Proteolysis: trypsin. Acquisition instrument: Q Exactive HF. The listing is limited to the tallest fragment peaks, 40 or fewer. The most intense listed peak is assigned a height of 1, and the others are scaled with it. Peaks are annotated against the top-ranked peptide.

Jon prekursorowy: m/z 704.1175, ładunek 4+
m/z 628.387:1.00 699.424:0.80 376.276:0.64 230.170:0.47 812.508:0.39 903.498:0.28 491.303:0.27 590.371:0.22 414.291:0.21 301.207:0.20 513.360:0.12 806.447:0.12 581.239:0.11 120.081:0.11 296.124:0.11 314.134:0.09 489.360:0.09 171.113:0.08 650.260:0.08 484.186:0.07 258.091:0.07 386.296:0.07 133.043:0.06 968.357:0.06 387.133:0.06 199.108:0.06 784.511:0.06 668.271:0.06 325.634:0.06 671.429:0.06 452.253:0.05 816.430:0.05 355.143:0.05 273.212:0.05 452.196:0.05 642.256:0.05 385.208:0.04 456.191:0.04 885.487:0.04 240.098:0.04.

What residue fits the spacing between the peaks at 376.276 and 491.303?
Measured gap 115.027 versus residue mass 115.027: a match to aspartate (D).

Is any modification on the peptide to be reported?
Affirmative: a TMT 6/10/11-plex tag on the N-terminus, carbamidomethylation on C10, carbamidomethylation on C14 and a TMT 6/10/11-plex tag on K22.

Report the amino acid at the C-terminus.
Lysine [K].

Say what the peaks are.
376.276 is y1+ | 491.303 is y2+ | 590.371 is y3+ | 806.447 is y5+ | 903.498 is y6+ | 452.253 is y6++ | 301.207 is b1+ | 414.291 is b2+ | 513.360 is b3+ | 628.387 is b4+ | 699.424 is b5+ | 812.508 is b6+ | 885.487 is y6-H2O+ | 273.212 is a1+ | 386.296 is a2+ | 671.429 is a5+ | 784.511 is a6+ | 171.113 is internal PT-CO | 199.108 is internal PT | 258.091 is internal PC(cam) | 296.124 is internal PTD-H2O | 314.134 is internal PTD | 355.143 is internal PPC(cam) | 387.133 is internal PC(cam)E | 452.196 is internal PPPC(cam) | 484.186 is internal PPC(cam)E | 581.239 is internal PPPC(cam)E | 642.256 is internal PPC(cam)ESA | 668.271 is internal PPPC(cam)ES | 133.043 is imm(C(cam)) | 230.170 is intact tag

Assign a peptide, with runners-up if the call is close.
(tmt)-AIVDALPPPC(cam)ESAC(cam)SLPTDVDK(tmt) 0.99

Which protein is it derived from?
Inorganic pyrophosphatase (Ppa1, Q9D819), residues 261 to 282.

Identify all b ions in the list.
b1, b2, b3, b4, b5 and b6.

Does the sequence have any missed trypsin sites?
None present.